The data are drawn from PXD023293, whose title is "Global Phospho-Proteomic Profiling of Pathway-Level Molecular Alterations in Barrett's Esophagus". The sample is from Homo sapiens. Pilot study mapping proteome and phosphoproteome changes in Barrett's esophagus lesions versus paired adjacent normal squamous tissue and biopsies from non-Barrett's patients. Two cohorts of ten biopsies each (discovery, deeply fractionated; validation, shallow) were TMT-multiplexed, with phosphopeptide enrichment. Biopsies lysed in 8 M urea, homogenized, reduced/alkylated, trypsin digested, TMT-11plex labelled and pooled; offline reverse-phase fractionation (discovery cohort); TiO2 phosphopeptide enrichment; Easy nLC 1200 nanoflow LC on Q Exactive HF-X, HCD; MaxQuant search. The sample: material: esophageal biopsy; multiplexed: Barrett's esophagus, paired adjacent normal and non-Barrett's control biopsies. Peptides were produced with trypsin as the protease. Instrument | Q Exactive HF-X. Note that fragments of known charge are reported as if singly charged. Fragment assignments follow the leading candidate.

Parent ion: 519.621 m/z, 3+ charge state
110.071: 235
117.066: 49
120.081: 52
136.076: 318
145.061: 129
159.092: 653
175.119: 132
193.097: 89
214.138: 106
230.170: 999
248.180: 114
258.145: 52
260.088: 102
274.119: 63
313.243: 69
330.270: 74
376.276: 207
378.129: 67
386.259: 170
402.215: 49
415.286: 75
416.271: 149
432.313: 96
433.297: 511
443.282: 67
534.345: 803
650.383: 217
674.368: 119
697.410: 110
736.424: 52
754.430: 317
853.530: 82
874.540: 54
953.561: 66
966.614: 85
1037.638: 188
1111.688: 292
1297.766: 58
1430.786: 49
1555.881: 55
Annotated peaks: 376.276: y1 +K(tmt), 433.297: y2 +G, 534.345: y3 +T, 697.410: y4 +Y, 754.430: y5 +G, 1111.688: y6 +K(tmt), 1297.766: y7 +W, 145.061: b2 +SG, 260.088: b3 +D, 402.215: b5^2 +WK(tmt), 415.286: y2-H2O, 416.271: y2-NH3, 736.424: y5-H2O, 117.066: a2, 136.076: Imm-Y, 159.092: Imm-W, 230.170: whole tag
Peptide call: SGDWK(tmt)GYTGK(tmt) [99%]
PTMs: a TMT 6/10/11-plex tag on K5 and a TMT 6/10/11-plex tag on K10
Molecular formula: C65[13C]8H111N15[15N]2O20
Monoisotopic mass: 1555.8400 Da
Bonds covered: 8 of 9
From protein: Glucose-6-phosphate isomerase (GPI, P06744)
Residues: 138-147
Precursor neutral mass: 1555.841 Da